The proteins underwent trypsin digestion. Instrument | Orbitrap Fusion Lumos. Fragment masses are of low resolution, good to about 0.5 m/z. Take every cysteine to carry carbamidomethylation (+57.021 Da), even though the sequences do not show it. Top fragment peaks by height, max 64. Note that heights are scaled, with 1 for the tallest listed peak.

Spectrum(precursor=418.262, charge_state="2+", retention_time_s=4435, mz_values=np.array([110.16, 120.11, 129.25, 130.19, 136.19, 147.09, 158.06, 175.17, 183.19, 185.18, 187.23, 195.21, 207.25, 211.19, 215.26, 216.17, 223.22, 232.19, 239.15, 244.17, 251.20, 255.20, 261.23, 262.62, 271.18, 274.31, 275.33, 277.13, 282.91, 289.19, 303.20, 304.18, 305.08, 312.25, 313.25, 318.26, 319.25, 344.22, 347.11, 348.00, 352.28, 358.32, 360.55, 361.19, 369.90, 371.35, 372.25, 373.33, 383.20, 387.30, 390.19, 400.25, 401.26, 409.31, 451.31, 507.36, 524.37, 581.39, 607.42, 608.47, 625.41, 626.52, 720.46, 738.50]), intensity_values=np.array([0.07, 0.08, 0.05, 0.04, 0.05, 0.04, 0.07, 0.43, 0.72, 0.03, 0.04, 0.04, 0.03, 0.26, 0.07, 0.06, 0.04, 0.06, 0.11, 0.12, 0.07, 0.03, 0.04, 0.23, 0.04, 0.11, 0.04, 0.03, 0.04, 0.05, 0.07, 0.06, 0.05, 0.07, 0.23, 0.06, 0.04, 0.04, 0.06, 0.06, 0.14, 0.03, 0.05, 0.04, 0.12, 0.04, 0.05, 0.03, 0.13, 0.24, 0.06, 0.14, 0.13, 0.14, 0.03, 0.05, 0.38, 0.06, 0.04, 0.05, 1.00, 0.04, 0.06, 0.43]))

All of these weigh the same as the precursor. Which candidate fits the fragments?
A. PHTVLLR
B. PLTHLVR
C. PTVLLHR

Option B: PLTHLVR.

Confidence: 0.99
Marked peaks:
imm H: 110.16
y1: 175.17
a2: 183.19
b2: 211.19
y4++: 262.62
y2: 274.31
b3: 312.25
y5++: 313.25
y6++: 369.90
y3: 387.30
p-H2O++: 409.31
y4-NH3: 507.36
y4: 524.37
y5-H2O: 607.42
y5: 625.41
y5 isotope: 626.52
y6-H2O: 720.46
y6: 738.50